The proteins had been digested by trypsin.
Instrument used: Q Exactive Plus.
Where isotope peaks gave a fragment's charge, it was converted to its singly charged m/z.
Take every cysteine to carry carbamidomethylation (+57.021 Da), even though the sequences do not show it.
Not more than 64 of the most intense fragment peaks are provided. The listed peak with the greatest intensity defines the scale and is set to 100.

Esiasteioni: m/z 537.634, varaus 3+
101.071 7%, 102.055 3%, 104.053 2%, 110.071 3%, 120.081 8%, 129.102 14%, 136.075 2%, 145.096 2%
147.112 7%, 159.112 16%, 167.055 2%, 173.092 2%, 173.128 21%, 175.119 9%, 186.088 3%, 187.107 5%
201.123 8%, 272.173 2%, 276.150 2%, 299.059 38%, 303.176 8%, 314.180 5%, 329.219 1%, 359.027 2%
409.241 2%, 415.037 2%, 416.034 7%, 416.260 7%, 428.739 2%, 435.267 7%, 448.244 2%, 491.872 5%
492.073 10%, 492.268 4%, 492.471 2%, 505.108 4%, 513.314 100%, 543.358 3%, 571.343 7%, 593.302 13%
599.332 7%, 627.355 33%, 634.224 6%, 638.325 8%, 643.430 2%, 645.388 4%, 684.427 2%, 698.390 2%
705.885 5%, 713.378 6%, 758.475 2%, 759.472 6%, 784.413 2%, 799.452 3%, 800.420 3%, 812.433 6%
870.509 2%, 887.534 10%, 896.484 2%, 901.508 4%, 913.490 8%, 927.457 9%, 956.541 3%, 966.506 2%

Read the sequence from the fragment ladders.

Precursor neutral mass is 1609.880 Da (m/z 537.634, charge state 3+).

The y series goes from the C-terminus, and its starting value is water plus a proton (19.018):
y1 175.119: +156.101 = R
y2 303.176: +128.057 = Q
y3 416.260: +113.084 = L/I
y4 513.314: +97.054 = P
y5 627.355: +114.041 = N
y6 698.390: +71.035 = A
y 812.433: +114.043 = tentatively N, or G + G
y 927.457: +115.024 = D
From the end of the y ladder to the whole peptide (MH+): 683.43 = a gap, not read here

b ions in order from the N-terminus, measured from a proton (1.007):
b2 201.123: +200.116 = a gap, perhaps L/I + S, or T + V
b3 329.219: +128.096 = K
b5 571.343: +242.124 = a gap, perhaps E + L/I, or K + N
b6 684.427: +113.084 = L/I
b7 799.452: +115.025 = D
b 913.490: +114.038 = tentatively N, or G + G

These steps get as far as <gap 200.116>K<gap 242.124>LD<gap 114.038>ANPLQR, leaving the gaps open. L = Leu or Ile.

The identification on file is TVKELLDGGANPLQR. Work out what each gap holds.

200.116 = TV (calculated 200.116)
242.124 = EL (calculated 242.127)
114.038 = GG (calculated 114.043)
Total: 1609.879 Da calculated, 1609.880 Da from the precursor.

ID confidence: very strong, 99%
What each peak is:
101.071,imm Q
102.055,imm E
173.128,a2
175.119,y1
186.088,AN internal
201.123,b2
303.176,y2
314.180,y5^2
329.219,b3
416.260,y3
428.739,b8^2
448.244,b9-H2O^2
513.314,y4
571.343,b5
627.355,y5
684.427,b6
698.390,y6
705.885,y13^2
799.452,b7
812.433,y8
913.490,b9
927.457,y9